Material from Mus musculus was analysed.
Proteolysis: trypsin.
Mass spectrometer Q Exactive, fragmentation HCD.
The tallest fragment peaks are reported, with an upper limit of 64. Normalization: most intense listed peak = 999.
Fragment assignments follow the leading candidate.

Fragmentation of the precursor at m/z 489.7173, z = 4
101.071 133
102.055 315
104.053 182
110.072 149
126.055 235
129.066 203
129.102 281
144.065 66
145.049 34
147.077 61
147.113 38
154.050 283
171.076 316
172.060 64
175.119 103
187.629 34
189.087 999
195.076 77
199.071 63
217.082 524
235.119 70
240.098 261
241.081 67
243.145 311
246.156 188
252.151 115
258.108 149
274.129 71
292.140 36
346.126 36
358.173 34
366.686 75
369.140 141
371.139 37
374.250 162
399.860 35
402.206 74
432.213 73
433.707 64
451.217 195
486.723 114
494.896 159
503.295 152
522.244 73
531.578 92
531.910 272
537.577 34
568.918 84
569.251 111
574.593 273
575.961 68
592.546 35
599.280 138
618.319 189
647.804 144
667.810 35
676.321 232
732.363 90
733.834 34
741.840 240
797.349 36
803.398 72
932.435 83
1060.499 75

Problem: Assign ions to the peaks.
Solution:
175.119	y1
246.156	y2
374.250	y3
187.629	y3(2+)
503.295	y4
252.151	y4(2+)
618.319	y5
732.363	y6
366.686	y6(2+)
803.398	y7
402.206	y7(2+)
932.435	y8
1060.499	y9
599.280	y10(2+)
399.860	y10(3+)
647.804	y11(2+)
432.213	y11(3+)
676.321	y12(2+)
451.217	y12(3+)
741.840	y13(2+)
494.896	y13(3+)
537.577	y14(3+)
217.082	b2
346.126	b3
243.145	y4-H2O(2+)
358.173	y6-NH3(2+)
522.244	y9-NH3(2+)
667.810	y12-NH3(2+)
797.349	y14-NH3(2+)
199.071	b2-H2O
189.087	a2
235.119	internal PH
240.098	internal EQ-H2O
258.108	internal EQ
292.140	internal GPH
101.071	immonium Q
102.055	immonium E
104.053	immonium M
110.072	immonium H

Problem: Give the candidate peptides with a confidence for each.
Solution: SEEQMGPHQEANDEKAR
Conf.: 0.99

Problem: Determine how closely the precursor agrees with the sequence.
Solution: The calculated m/z is 489.7183, so the error is -2.0 ppm.

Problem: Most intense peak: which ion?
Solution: Assignment for m/z 189.087: a2, i.e. the first 2 residues (SE), charge 1+, minus CO.

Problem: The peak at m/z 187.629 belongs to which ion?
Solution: Ion y3(2+) is the peak at m/z 187.629: the last 3 residues (KAR), charge 2+.